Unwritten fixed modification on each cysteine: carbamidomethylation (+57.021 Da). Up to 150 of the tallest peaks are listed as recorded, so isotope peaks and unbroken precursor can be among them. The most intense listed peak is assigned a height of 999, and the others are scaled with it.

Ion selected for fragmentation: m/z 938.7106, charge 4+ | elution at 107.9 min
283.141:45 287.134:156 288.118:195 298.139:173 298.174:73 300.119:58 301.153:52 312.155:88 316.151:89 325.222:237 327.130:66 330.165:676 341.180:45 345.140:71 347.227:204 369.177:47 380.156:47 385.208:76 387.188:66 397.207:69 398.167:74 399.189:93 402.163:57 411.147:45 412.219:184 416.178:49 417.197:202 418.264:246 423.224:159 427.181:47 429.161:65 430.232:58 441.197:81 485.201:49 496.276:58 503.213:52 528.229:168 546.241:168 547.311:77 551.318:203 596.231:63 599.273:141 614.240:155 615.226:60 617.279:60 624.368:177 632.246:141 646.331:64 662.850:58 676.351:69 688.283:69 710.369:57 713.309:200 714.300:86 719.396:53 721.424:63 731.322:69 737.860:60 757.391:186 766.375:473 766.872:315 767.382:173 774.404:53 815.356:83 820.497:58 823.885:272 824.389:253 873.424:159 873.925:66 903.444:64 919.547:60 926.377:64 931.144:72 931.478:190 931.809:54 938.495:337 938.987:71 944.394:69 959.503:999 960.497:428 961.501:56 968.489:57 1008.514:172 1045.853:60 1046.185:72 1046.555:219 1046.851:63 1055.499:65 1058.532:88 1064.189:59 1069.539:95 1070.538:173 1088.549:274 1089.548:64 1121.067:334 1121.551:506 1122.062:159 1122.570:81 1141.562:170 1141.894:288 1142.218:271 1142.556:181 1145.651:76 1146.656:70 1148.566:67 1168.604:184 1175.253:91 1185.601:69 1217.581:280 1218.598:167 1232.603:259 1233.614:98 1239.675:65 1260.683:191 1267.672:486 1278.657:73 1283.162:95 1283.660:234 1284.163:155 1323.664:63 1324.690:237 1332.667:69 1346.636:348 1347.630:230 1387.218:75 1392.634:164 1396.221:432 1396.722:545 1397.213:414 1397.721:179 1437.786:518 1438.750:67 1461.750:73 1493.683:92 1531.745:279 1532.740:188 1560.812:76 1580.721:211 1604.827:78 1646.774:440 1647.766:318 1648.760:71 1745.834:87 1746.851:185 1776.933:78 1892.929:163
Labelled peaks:
ion	m/z
y(3)	347.227
y(4)	418.264
y(5)	547.311
y(6)	676.351
y(9)	959.503
y(10)	1088.549
y(11)	1217.581
y(12)	1346.636
y(13)²⁺	737.860
y(14)	1531.745
y(14)²⁺	766.375
y(15)	1646.774
y(15)²⁺	823.885
y(16)	1745.834
y(16)²⁺	873.424
y(21)²⁺	1121.067
y(24)²⁺	1283.162
y(26)²⁺	1396.221
y(26)³⁺	931.144
y(29)³⁺	1045.853
y(30)³⁺	1069.539
y(32)³⁺	1141.562
b(3)	330.165
b(4)	417.197
b(5)	546.241
b(6)	617.279
b(7)	731.322
b(25)²⁺	1332.667
y(8)-NH3²⁺	423.224
y(10)-H2O	1070.538
y(26)-H2O²⁺	1387.218
b(3)-H2O	312.155
b(4)-H2O	399.189
b(5)-H2O	528.229
b(6)-H2O	599.273
b(7)-H2O	713.309
b(7)-NH3	714.300
b(8)-NH3	815.356
b(9)-NH3	944.394
b(14)-H2O	1493.683
b(25)-H2O²⁺	1323.664
internal ANT	287.134
internal SEA	288.118
internal EVS-H2O	298.139
internal N(+0.98)GK	301.153
internal EVS	316.151
internal PVK	325.222
internal NTE-H2O	327.130
internal NTE	345.140
internal KEE-H2O	369.177
internal KEE	387.188
internal PEGL	397.207
internal SEAN	402.163
internal KPEG	412.219
internal EANT	416.178
internal PEGLV	496.276
internal PEPVK	551.318
y(14)²⁺ 13C	766.872
y(15)²⁺ 13C	824.389
y(16)²⁺ 13C	873.925
y(26)³⁺ 13C	931.478
y(26)³⁺ 13C2	931.809
y(29)³⁺ 13C	1046.185
y(10) 13C	1089.548
y(32)³⁺ 13C	1141.894
y(24)²⁺ 13C	1283.660
y(24)²⁺ 13C2	1284.163
y(12) 13C	1347.630
y(26)²⁺ 13C	1396.722
y(26)²⁺ 13C2	1397.213
y(26)²⁺ 13C3	1397.721
y(14) 13C	1532.740
y(15) 13C	1647.766
y(15) 13C2	1648.760
Top hit: TEVSEANTEPEPVKPEGLVVN(+0.98)GKEEEPSVEEALSK [99%]
Molecular formula: C160H259N39O64
Calculated monoisotopic mass: 3750.8211 Da
Backbone bonds with an ion: 20 of 34
Protein match: Beta-adducin (Add2, Q9QYB8)
Measured neutral mass: 3750.813 Da

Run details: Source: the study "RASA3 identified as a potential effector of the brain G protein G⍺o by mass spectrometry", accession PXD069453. Biological source: Mus musculus. Experimental condition: material: whole brain lysate immunoprecipitate; treatment: anti-Gαo IP, GTPγS; dose: 100 µM nucleotide; extract: gel plug in-gel tryptic digest. The proteins were cleaved with trypsin. Spectra were acquired on Q Exactive Plus.